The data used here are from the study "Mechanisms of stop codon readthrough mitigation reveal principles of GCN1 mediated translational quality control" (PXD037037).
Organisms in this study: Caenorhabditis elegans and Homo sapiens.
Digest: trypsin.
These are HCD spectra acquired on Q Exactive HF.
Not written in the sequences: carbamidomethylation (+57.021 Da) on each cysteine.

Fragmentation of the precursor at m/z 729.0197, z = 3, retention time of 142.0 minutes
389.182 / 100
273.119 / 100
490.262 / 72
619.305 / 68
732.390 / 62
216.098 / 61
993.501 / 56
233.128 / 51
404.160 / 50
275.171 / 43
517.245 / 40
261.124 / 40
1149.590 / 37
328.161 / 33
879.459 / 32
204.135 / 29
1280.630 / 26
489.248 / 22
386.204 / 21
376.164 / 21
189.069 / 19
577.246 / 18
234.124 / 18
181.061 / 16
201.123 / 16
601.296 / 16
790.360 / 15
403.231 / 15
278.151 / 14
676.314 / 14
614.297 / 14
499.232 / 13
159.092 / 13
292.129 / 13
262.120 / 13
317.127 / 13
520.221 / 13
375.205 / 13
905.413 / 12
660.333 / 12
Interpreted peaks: y2+ +GK 204.135, y3+ +A 275.171, y4+ +Q 403.231, y5+ +S 490.262, y6+ +E 619.305, y7+ +L 732.390, y8+ +F 879.459, y9+ +N 993.501, y11+ +GV 1149.590, y12+ +M 1280.630, b2+ +SQ 216.098, b3+ +G 273.119, b4+ +M 404.160, b5+ +I 517.245, b6+ +P 614.297, b8+ +YQ 905.413, y4-NH3+ 386.204, y6-H2O+ 601.296, b5-H2O+ 499.232, a4+ 376.164, a5+ 489.248, int(GM) 189.069, int(PY-CO) 233.128, int(NF-CO) 234.124, int(PY) 261.124, int(NF) 262.120, int(YQ) 292.129, int(QGM) 317.127, int(NFL) 375.205, int(PYQ) 389.182, int(PYQM) 520.221, int(PYQMG) 577.246, int(PYQMGV) 676.314
Rank 1: SQGMIPYQMGVNFLESQAGK
Estimated probability: 0.99
Modified residues: none
Formula: C95H149N25O30S2
Theoretical neutral mass: 2184.0344 Da
Explained intensity: 90%
Bond coverage: 15 of 19